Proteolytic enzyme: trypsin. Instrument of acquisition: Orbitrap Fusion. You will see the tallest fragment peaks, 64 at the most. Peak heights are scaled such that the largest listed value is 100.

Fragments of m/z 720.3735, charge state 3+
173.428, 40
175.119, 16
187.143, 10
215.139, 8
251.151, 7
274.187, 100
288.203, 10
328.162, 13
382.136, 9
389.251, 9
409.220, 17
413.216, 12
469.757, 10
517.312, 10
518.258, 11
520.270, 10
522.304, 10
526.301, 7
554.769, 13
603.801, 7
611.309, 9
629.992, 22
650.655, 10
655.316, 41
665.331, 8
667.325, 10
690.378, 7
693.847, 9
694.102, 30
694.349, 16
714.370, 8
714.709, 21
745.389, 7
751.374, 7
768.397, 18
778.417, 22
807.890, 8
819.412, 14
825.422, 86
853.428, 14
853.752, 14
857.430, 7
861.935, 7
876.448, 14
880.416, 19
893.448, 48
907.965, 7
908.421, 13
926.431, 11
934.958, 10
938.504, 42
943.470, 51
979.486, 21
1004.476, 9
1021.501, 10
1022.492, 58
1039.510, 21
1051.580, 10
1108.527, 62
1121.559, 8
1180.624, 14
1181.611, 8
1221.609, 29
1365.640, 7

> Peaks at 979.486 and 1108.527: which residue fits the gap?
Peak-to-peak difference 129.041; matches glutamate (E), residue mass 129.043.

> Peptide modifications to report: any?
None.

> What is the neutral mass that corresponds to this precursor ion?
The value is 2158.099 Da, the product of (m/z − 1.00728) and 3.

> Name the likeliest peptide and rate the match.
GTLHLNDEVEIIGIHEDVR (confidence 99%)

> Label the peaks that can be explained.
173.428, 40 unassigned
175.119, 16 y1
187.143, 10 internal TL-CO
215.139, 8 internal TL
251.151, 7 internal LH
274.187, 100 y2
288.203, 10 unassigned
328.162, 13 y5^2
382.136, 9 internal HED
389.251, 9 unassigned
409.220, 17 b4
413.216, 12 y7^2
469.757, 10 y8^2
517.312, 10 unassigned
518.258, 11 y4
520.270, 10 unassigned
522.304, 10 b5
526.301, 7 y9^2
554.769, 13 b10^2
603.801, 7 unassigned
611.309, 9 b11^2
629.992, 22 y16^3
650.655, 10 unassigned
655.316, 41 y5
665.331, 8 unassigned
667.325, 10 unassigned
690.378, 7 unassigned
693.847, 9 unassigned
694.102, 30 unassigned
694.349, 16 unassigned
714.370, 8 prec-H2O^3
714.709, 21 unassigned
745.389, 7 unassigned
751.374, 7 b7
768.397, 18 y6
778.417, 22 unassigned
807.890, 8 unassigned
819.412, 14 y14^2
825.422, 86 y7
853.428, 14 unassigned
853.752, 14 unassigned
857.430, 7 unassigned
861.935, 7 unassigned
876.448, 14 unassigned
880.416, 19 b8
893.448, 48 unassigned
907.965, 7 unassigned
908.421, 13 unassigned
926.431, 11 unassigned
934.958, 10 b17-NH3^2
938.504, 42 y8
943.470, 51 b17^2
979.486, 21 b9
1004.476, 9 unassigned
1021.501, 10 unassigned
1022.492, 58 unassigned
1039.510, 21 unassigned
1051.580, 10 unassigned
1108.527, 62 b10
1121.559, 8 unassigned
1180.624, 14 y10
1181.611, 8 unassigned
1221.609, 29 b11
1365.640, 7 unassigned
Probable co-eluting peptide: EGYVAKYDLVEDGGFQTIR (3+, m/z 720.69): y2 288.20, y3 389.25, y4 517.31, y7 778.42, y8 893.45, b8 926.43, y9 1022.49, b9 1039.51, y10 1121.56